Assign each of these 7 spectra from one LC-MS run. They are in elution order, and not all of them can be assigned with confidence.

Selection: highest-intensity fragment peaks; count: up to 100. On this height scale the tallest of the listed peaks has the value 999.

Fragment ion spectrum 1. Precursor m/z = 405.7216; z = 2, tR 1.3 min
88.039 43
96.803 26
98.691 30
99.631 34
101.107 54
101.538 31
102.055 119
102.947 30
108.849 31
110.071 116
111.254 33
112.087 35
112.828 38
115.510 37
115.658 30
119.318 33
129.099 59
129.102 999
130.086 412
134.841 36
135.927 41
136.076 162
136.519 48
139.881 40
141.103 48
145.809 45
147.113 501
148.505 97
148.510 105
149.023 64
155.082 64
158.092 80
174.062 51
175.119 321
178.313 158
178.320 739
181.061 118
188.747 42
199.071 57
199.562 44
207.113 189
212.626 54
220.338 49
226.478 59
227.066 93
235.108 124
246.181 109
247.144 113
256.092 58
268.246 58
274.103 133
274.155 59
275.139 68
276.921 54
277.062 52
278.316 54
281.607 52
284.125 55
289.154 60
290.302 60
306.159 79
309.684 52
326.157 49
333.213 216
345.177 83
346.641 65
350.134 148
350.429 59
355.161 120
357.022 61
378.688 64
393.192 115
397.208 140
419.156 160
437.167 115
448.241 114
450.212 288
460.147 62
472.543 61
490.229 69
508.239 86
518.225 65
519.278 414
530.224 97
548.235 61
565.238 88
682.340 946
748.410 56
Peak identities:
m/z 147.113: y1+ +K
m/z 246.181: y2+ +V
m/z 333.213: y3+ +S
m/z 448.241: y4+ +D
m/z 682.340: y6+ +FS
m/z 129.102: y1-H2O+
m/z 130.086: y1-NH3+
m/z 548.235: b5-NH3+
m/z 101.107: a1+
m/z 397.208: p-NH3++
m/z 350.134: internal FSD
m/z 437.167: internal FSDS
m/z 88.039: Imm-D
Candidate: KFSDSVK (85%)
Modifications: none
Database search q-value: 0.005

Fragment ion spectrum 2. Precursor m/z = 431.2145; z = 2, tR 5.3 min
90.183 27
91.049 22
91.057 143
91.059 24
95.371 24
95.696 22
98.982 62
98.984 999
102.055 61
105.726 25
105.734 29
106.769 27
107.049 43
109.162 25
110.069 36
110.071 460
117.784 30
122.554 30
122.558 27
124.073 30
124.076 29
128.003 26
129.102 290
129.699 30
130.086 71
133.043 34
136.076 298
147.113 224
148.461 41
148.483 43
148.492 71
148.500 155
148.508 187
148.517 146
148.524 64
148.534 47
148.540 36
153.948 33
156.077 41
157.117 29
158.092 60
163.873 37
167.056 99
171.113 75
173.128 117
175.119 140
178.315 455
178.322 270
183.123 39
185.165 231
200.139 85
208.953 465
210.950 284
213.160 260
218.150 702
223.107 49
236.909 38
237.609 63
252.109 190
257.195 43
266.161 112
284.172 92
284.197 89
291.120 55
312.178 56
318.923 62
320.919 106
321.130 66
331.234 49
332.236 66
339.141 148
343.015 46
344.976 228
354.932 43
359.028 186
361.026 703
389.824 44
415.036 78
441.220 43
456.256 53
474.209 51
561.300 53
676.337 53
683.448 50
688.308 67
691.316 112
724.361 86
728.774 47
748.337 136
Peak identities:
m/z 175.119: y1+ +R
m/z 312.178: y2+ +H
m/z 441.220: y3+ +E
m/z 691.316: y5+ +SY
m/z 748.337: y6+ +G
m/z 171.113: b2+ +LG
m/z 158.092: y1-NH3+
m/z 102.055: Imm-E
m/z 110.071: Imm-H
m/z 136.076: Imm-Y
Candidate: LGSYEHR (65%)

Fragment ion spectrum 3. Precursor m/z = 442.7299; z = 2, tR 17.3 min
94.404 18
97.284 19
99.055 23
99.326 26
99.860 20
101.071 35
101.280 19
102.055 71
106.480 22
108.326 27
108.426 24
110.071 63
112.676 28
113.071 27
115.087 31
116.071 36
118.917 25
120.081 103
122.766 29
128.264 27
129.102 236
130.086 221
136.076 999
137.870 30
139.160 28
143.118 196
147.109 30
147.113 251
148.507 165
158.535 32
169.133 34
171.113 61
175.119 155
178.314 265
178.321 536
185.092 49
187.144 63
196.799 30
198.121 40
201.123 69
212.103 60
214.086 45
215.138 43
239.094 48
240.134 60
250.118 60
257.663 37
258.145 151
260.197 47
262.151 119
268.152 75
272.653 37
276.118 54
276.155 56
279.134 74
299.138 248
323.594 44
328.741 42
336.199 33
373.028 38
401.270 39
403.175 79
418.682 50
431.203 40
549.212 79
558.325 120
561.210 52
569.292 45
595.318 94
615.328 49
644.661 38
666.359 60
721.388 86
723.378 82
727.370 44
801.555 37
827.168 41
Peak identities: nothing assigned
Candidate: unknown

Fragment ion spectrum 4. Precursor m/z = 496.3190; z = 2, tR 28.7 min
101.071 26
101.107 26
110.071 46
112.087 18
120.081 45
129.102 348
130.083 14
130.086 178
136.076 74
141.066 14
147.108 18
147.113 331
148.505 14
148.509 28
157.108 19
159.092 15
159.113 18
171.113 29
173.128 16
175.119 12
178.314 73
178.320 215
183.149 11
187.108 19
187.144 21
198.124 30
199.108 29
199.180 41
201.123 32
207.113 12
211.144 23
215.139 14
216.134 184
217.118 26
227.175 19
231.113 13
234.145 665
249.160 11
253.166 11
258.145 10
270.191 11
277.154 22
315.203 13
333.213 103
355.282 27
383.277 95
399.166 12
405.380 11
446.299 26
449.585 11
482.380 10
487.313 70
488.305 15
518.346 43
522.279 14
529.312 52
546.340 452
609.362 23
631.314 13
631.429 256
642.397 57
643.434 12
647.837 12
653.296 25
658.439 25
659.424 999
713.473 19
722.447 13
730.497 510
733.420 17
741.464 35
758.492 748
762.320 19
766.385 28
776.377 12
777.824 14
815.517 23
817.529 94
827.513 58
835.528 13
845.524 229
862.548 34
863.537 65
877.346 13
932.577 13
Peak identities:
m/z 147.113: y1+ +K
m/z 234.145: y2+ +S
m/z 333.213: y3+ +V
m/z 446.299: y4+ +L
m/z 609.362: y5+ +Y
m/z 227.175: b2+ +LL
m/z 383.277: b3+ +R
m/z 546.340: b4+ +Y
m/z 659.424: b5+ +L
m/z 758.492: b6+ +V
m/z 845.524: b7+ +S
m/z 129.102: y1-H2O+
m/z 130.086: y1-NH3+
m/z 216.134: y2-H2O+
m/z 217.118: y2-NH3+
m/z 315.203: y3-H2O+
m/z 215.139: y4-NH3++
m/z 529.312: b4-NH3+
m/z 642.397: b5-NH3+
m/z 741.464: b6-NH3+
m/z 827.513: b7-H2O+
m/z 199.180: a2+
m/z 355.282: a3+
m/z 518.346: a4+
m/z 631.429: a5+
m/z 730.497: a6+
m/z 817.529: a7+
m/z 487.313: p-H2O++
m/z 159.113: internal VS-CO
m/z 187.108: internal VS
m/z 249.160: internal YL-CO
m/z 270.191: internal LR
m/z 277.154: internal YL
m/z 101.107: Imm-K
m/z 112.087: Imm-R-NH3
m/z 136.076: Imm-Y
Candidate: LLRYLVSK (75%)

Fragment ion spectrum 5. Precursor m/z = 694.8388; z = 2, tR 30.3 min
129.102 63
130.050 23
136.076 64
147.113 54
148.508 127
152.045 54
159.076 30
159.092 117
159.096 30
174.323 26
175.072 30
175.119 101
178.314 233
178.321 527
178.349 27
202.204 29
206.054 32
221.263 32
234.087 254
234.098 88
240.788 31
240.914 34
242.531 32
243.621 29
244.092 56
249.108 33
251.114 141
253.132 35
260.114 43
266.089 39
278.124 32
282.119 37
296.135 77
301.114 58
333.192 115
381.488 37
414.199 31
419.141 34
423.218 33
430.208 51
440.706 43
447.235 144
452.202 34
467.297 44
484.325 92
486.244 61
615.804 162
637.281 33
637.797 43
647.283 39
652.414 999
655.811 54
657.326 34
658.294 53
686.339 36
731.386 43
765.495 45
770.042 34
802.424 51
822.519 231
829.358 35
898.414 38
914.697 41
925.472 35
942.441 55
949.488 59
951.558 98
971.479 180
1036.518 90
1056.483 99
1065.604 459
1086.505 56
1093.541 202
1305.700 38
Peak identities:
m/z 147.113: y1+ +K
m/z 333.192: y2+ +W
m/z 447.235: y3+ +N
m/z 731.386: y6+ +NGI
m/z 802.424: y7+ +A
m/z 949.488: y8+ +F
m/z 1036.518: y9+ +S
m/z 1093.541: y10+ +G
m/z 615.804: y11++ +H
m/z 159.076: b2+ +GT
m/z 296.135: b3+ +H
m/z 658.294: b7+
m/z 829.358: b9+ +NG
m/z 942.441: b10+ +I
m/z 1056.483: b11+ +N
m/z 129.102: y1-H2O+
m/z 430.208: y3-NH3+
m/z 657.326: y12-H2O++
m/z 278.124: b3-H2O+
m/z 282.119: internal HGS
m/z 159.092: Imm-W
Candidate: GTHGSFANGINWK (99%)
Modifications: none
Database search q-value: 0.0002

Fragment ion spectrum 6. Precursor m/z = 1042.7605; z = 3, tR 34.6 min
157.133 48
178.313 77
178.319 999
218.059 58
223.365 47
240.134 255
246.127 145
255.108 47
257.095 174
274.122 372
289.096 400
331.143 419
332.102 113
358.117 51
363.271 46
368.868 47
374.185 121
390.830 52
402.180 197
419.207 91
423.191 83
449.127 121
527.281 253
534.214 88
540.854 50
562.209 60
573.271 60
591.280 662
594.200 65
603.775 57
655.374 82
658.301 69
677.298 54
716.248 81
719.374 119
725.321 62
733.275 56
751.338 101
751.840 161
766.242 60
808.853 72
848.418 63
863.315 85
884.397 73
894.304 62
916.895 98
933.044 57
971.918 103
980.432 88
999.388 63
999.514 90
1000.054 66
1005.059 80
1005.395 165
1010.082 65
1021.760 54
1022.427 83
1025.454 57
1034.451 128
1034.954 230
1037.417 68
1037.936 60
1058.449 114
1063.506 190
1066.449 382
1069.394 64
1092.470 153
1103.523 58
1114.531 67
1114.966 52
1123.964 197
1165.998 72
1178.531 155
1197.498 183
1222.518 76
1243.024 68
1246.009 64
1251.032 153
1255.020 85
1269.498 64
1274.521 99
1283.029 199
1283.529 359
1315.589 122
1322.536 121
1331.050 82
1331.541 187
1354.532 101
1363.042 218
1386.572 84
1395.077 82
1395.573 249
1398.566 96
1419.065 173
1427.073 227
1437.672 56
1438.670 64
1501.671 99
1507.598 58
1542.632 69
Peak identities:
m/z 423.191: y3+ +M[Oxidation]EK
m/z 591.280: y5+ +PA
m/z 719.374: y6+ +K
m/z 848.418: y7+ +E
m/z 1063.506: y9+ +SQ
m/z 1178.531: y10+ +D
m/z 1315.589: y11+ +H
m/z 658.301: y11++
m/z 1501.671: y12+ +W
m/z 751.338: y12++
m/z 808.853: y13++ +D
m/z 980.432: y16++ +QTN
m/z 1037.936: y17++ +D
m/z 1066.449: y18++ +G
m/z 1123.964: y19++ +D
m/z 1197.498: y20++ +F
m/z 1283.029: y22++ +GN
m/z 1363.042: y23++ +C[Carbamidomethyl]
m/z 1398.566: y24++ +A
m/z 1427.073: y25++ +G
m/z 1005.059: y26+++ +C[Carbamidomethyl]
m/z 274.122: b2+ +LC[Carbamidomethyl]
m/z 331.143: b3+ +G
m/z 402.180: b4+ +A
m/z 562.209: b5+ +C[Carbamidomethyl]
m/z 733.275: b7+ +GN
m/z 527.281: y5-CH4SO+
m/z 573.271: y5-H2O+
m/z 655.374: y6-CH4SO+
m/z 999.514: y9-CH4SO+
m/z 1114.531: y10-CH4SO+
m/z 1437.672: y12-CH4SO+
m/z 971.918: y16-NH3++
m/z 1034.451: y18-CH4SO++
m/z 1114.966: y19-H2O++
m/z 1246.009: y21-NH3++
m/z 1251.032: y22-CH4SO++
m/z 1274.521: y22-NH3++
m/z 1331.050: y23-CH4SO++
m/z 1354.532: y23-NH3++
m/z 1395.077: y25-CH4SO++
m/z 716.248: b7-NH3+
m/z 863.315: b8-NH3+
m/z 246.127: a2+
m/z 374.185: a4+
m/z 534.214: a5+
m/z 218.059: internal C[Carbamidomethyl]G
m/z 289.096: internal C[Carbamidomethyl]GA
m/z 332.102: internal C[Carbamidomethyl]GN
m/z 449.127: internal C[Carbamidomethyl]GAC[Carbamidomethyl]
m/z 751.840: y12++ isotope
m/z 1005.395: y26+++ isotope
m/z 1034.954: y18-CH4SO++ isotope
m/z 1283.529: y22++ isotope
m/z 1331.541: y23-CH4SO++ isotope
m/z 1395.573: y25-CH4SO++ isotope
m/z 1438.670: y12-CH4SO+ isotope
Candidate: LC[Carbamidomethyl]GAC[Carbamidomethyl]GNFDGDQTNDWHDSQEKPAM[Oxidation]EK (99%)
Modifications: carbamidomethylation on C2, carbamidomethylation on C5 and oxidation on M25
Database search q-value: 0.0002

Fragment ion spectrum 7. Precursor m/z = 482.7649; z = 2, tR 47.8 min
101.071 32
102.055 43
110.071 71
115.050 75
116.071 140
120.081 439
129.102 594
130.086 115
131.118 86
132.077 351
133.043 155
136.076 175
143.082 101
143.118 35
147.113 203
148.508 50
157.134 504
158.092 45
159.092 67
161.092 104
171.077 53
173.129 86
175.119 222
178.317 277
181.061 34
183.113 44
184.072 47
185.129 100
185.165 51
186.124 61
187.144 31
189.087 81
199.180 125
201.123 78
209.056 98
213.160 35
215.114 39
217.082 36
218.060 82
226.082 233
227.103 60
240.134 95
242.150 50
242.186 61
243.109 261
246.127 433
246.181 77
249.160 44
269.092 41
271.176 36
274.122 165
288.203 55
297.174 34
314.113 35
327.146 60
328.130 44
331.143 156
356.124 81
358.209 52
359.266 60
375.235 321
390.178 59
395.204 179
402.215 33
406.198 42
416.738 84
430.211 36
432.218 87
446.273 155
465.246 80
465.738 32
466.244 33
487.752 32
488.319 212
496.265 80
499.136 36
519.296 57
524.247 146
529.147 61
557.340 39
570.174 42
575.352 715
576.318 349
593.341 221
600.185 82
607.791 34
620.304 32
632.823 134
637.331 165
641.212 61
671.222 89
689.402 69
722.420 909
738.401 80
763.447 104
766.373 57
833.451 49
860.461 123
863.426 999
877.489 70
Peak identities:
m/z 175.119: y1+ +R
m/z 288.203: y2+ +L
m/z 488.319: y4+ +SL
m/z 575.352: y5+ +S
m/z 689.402: y6+ +N
m/z 390.178: b3+ +QFN
m/z 158.092: y1-NH3+
m/z 271.176: y2-NH3+
m/z 557.340: y5-H2O+
m/z 101.071: a1+
m/z 120.081: Imm-F
Candidate: QFNSSLLR (60%)

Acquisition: The analysed material came from Homo sapiens. Conditions of this sample: method: Orbitrap Fusion Lumos, trypsin digest, EThcD. Cleaved with trypsin. How were the ions fragmented? By HCD.